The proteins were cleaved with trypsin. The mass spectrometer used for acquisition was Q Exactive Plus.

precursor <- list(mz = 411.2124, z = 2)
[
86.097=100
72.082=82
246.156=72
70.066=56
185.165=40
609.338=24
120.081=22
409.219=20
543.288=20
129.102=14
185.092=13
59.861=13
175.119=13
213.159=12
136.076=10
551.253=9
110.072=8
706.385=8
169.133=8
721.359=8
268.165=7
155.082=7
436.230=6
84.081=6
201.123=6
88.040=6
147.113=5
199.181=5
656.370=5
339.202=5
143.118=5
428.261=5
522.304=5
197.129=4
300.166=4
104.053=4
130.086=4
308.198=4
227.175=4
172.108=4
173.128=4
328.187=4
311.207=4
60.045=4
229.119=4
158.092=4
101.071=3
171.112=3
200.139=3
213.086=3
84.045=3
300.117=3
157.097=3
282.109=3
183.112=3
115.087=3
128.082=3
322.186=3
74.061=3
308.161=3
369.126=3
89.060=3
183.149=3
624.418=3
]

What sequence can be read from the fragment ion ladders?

Given a precursor m/z of 411.2124 and a charge of 2+, the neutral mass equals 820.410 Da.

y series from the C-terminal end, starting value H2O + H+ (19.018):
y1 175.119: +156.101 = R
y2 322.186: +147.067 = F
y3 409.219: +87.033 = S
y4 522.304: +113.085 = L/I
y5 609.338: +87.034 = S
y6 706.385: +97.047 = P
From the last y ion up to MH+: 115.03 = D

We read the b series from the N-terminus, starting from a proton (1.007):
b2 213.086: +212.079 = a gap that could be D + P
b3 300.117: +87.031 = S

Peptide matched to the spectrum: DPSLSFR, computed mass 820.408 Da. The ladders do not distinguish L from I.

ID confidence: high, 99%
Assigned peaks: 86.097: L/I immonium, 70.066: P immonium, 609.338: y5, 120.081: F immonium, 409.219: y3, 185.092: a2, 175.119: y1, 706.385: y6, 88.040: a1, 522.304: y4, 60.045: S immonium, 158.092: y1-NH3, 213.086: b2, 300.117: b3, 282.109: b3-H2O, 322.186: y2